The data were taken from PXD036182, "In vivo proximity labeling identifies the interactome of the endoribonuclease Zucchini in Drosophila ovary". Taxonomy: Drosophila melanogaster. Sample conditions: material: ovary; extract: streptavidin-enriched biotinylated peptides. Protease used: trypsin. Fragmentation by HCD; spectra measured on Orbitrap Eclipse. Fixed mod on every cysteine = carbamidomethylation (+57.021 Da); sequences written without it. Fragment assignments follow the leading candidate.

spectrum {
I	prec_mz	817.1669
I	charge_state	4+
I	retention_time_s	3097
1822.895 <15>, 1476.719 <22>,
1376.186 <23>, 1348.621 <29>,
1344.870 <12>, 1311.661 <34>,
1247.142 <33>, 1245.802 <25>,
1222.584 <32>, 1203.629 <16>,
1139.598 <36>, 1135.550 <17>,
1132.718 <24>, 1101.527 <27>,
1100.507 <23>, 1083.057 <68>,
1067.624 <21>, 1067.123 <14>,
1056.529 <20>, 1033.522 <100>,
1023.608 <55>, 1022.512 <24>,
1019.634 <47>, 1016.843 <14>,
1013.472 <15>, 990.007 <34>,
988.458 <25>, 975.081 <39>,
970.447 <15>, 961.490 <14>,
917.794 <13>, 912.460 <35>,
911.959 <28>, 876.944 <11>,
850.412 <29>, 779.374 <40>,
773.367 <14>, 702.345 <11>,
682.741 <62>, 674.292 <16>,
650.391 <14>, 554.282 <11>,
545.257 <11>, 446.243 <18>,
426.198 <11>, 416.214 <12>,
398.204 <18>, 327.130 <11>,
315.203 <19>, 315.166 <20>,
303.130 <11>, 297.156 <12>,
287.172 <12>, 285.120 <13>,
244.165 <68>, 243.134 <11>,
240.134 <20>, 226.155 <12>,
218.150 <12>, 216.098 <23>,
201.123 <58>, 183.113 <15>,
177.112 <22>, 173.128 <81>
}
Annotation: 244.165 y2, 315.203 y3, 446.243 y4, 779.374 y7, 850.412 y8, 1013.472 y9, 1100.507 y10, 1348.621 y12, 1476.719 y13, 911.959 y16 2+, 961.490 y17 2+, 990.007 y18 2+, 1033.522 y19 2+, 1083.057 y20 2+, 1139.598 y21 2+, 1203.629 y22 2+, 1247.142 y23 2+, 1311.661 y24 2+, 1376.186 y25 2+, 917.794 y25 3+, 1022.512 y29 3+, 201.123 b2, 315.166 b4, 773.367 b8, 988.458 b10, 226.155 y2-H2O, 183.113 b2-H2O, 240.134 b3-H2O, 297.156 b4-H2O, 970.447 b10-H2O, 173.128 a2, 287.172 a4, 216.098 int SQ, 243.134 int LE, 303.130 int TGGS, 912.460 y16 2+ iso1
Best match: VTGGSLEESQLVSGVAFKKTFSYAGFEMAPK, probability 0.99
Mods: none
Calculated monoisotopic mass: 3264.6377 Da
Explained intensity: 64%
Source protein: T-complex protein 1 subunit eta (CCT7, Q9VHL2)
Residues whose order the peaks leave open: V1-T2, S5-L6, A16-K18, T20-F21, G25-E27, P30-K31